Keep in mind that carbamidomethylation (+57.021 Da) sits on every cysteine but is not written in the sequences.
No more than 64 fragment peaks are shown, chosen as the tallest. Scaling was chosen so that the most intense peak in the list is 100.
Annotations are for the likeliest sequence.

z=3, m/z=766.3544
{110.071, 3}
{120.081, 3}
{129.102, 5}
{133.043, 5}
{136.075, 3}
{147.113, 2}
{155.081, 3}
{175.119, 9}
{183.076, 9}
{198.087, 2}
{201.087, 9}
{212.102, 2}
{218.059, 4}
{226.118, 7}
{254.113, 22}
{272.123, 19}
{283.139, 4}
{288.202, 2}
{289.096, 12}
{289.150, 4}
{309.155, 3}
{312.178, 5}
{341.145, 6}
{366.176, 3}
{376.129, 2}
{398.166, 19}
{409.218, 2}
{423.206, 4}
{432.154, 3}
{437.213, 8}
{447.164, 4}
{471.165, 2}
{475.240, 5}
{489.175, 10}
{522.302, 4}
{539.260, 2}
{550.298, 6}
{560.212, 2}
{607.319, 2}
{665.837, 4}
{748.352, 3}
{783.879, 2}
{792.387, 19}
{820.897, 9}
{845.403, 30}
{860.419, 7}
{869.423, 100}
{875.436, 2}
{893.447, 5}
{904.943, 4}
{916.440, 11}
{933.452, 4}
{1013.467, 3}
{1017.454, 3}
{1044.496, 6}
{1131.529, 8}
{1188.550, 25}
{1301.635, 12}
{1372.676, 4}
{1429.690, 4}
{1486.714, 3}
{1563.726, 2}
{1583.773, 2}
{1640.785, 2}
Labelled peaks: y(17)²⁺ 869.423; y(6) 845.403; y(10) 1188.550; b(3)-H2O 254.113; y(15)²⁺ 792.387; b(3) 272.123; int. ACG 289.096; y(11) 1301.635; y(7) 916.440; b(5) 489.175; y(16)²⁺ 820.897; b(2) 201.087; b(2)-H2O 183.076; y(1) 175.119; int. PGPGGA 437.213; y(9) 1131.529; int. GAP 226.118; y(17)-H2O²⁺ 860.419; y(8) 1044.496; y(3) 475.240; y(2) 312.178; imm. C(cam) 133.043; y(18)²⁺ 904.943; int. CG 218.059; int. GAPG 283.139; y(13) 1429.690; y(12) 1372.676; y(19)²⁺ 933.452; y(6)²⁺ 423.206; y(14) 1486.714; b(4) 432.154; y(5) 748.352; int. PG 155.081; imm. H 110.071; y(20)²⁺ 1013.467; int. PGPGG 366.176; imm. Y 136.075; int. PGPG 309.155; y(16) 1640.785; int. SACG 376.129; int. GPG 212.102; y(15) 1583.773; b(6) 560.212; b(5)-H2O 471.165; y(15)-NH3²⁺ 783.879
ID: (ac)-ASACGAPGPGGALGSQAPSWYHR [0.99]
Bond coverage: 20 of 22
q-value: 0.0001
Protein: Phosphatidylinositol 3,4,5-trisphosphate 5-phosphatase 2 (INPPL1, O15357)
Location: 2-24
Observed mass: 2296.041 Da

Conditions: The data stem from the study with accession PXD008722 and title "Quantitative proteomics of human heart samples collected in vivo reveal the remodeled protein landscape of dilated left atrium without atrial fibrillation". Biological source: Homo sapiens. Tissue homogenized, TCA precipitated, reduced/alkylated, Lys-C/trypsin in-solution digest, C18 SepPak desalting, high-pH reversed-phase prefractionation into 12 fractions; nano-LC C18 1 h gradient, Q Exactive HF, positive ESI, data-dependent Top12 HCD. Experimental condition: material: right atrium biopsy; clinical group: mitral valve regurgitation; fraction: 12. Proteolysis: trypsin. Tandem mass spectra were obtained by HCD.